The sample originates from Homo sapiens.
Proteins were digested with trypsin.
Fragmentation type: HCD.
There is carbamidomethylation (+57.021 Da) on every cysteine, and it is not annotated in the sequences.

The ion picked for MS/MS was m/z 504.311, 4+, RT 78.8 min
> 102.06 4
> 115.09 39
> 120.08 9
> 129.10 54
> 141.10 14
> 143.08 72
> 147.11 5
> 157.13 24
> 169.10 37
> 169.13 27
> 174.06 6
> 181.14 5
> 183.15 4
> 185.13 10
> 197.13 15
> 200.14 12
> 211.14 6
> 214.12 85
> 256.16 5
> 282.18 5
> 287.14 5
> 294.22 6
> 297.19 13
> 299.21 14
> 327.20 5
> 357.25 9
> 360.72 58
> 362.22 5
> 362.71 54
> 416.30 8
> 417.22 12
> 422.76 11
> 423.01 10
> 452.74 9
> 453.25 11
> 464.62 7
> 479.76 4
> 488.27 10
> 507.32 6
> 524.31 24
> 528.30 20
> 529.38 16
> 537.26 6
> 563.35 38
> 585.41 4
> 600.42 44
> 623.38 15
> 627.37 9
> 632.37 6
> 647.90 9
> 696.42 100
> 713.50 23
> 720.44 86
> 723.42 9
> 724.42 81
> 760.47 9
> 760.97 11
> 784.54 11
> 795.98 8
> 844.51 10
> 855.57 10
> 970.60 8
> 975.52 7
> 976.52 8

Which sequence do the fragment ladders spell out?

A neutral mass of 2013.215 Da follows from the precursor at m/z 504.311 with charge 4+.

y-ion ladder, read starting at the C-terminus, from H2O plus a proton (19.018):
y1 147.11: +128.09 = K
y3 416.30: +269.19 = a gap consistent with L/I + R
y4 529.38: +113.08 = L/I
y5 600.42: +71.04 = A
y6 713.50: +113.08 = L/I
y7 784.54: +71.04 = A
y8 855.57: +71.03 = A
y9 970.60: +115.03 = D
From the end of the y ladder to the whole peptide (MH+): 1043.62 = an open gap

Stepping through the b ions from the N-terminus, beginning from a proton (1.007):
b2 143.08: +142.07 = perhaps A + A
b3 214.12: +71.04 = A
b4 327.20: +113.08 = L/I
b? 623.38: +296.18 = an open gap
b? 720.44: +97.06 = P

Between the cleavages of b 720.44 and y 970.60, by the precursor mass: 324.19 = an open gap

Sequence with mass gaps: <142.07>AL<296.18>P<324.19>DAALAL<269.19>K. Each L may be isoleucine.

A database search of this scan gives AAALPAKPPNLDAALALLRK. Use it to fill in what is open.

AA accounts for the 142.07 gap (calc. 142.074).
PAK accounts for the 296.18 gap (calc. 296.185).
PNL accounts for the 324.19 gap (calc. 324.180).
LR accounts for the 269.19 gap (calc. 269.185).
The whole peptide comes to 2013.210 Da, against 2013.215 measured.

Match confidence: 99%
Assignments:
147.11 y1
416.30 y3
529.38 y4
600.42 y5
713.50 y6
357.25 y6 2+
784.54 y7
855.57 y8
970.60 y9
647.90 y12 2+
696.42 y13 2+
464.62 y13 3+
760.47 y14 2+
507.32 y14 3+
795.98 y15 2+
844.51 y16 2+
563.35 y16 3+
143.08 b2
214.12 b3
327.20 b4
623.38 b7
720.44 b8
360.72 b8 2+
129.10 y1-H2O
200.14 y3-NH3 2+
115.09 a2
299.21 a4
141.10 int PA-CO
157.13 int AL-CO
169.10 int PA
183.15 int LP-CO
185.13 int AL
211.14 int LP
256.16 int AAL
282.18 int ALP
297.19 int PAK
537.26 int PPNLD
760.97 y14 2+ 13C